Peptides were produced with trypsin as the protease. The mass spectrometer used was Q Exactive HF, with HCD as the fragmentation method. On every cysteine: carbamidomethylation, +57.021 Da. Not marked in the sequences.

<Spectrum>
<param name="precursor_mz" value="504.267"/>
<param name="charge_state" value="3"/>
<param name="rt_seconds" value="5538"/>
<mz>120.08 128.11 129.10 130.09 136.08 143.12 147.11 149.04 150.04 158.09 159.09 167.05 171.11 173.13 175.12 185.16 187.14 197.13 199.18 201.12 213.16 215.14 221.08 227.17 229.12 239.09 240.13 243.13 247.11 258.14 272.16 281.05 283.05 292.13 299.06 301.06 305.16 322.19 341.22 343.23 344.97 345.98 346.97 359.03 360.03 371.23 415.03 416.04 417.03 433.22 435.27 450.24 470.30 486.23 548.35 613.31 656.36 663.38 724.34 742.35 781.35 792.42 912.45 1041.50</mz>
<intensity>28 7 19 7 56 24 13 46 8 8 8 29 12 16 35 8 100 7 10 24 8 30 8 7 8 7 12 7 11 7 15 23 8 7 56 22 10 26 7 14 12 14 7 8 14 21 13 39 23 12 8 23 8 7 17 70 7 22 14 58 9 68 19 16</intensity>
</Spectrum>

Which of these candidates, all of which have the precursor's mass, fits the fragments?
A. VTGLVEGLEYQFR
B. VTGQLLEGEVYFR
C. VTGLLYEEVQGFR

A, which is VTGLVEGLEYQFR. Matched b and y ions stand at 12 for A, 5 for B and 5 for C.

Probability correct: 99%
Explained peaks:
y1 175.12
y2 322.19
y3 450.24
y4 613.31
y5 742.35
y7 912.45
y8 1041.50
b2 201.12
b3 258.14
b4 371.23
b5 470.30
b7 656.36
y1-NH3 158.09
y2-NH3 305.16
y3-NH3 433.22
y5-H2O 724.34
b3-H2O 240.13
a2 173.13
a4 343.23
internal-TGL 272.16
imm F 120.08
imm Y 136.08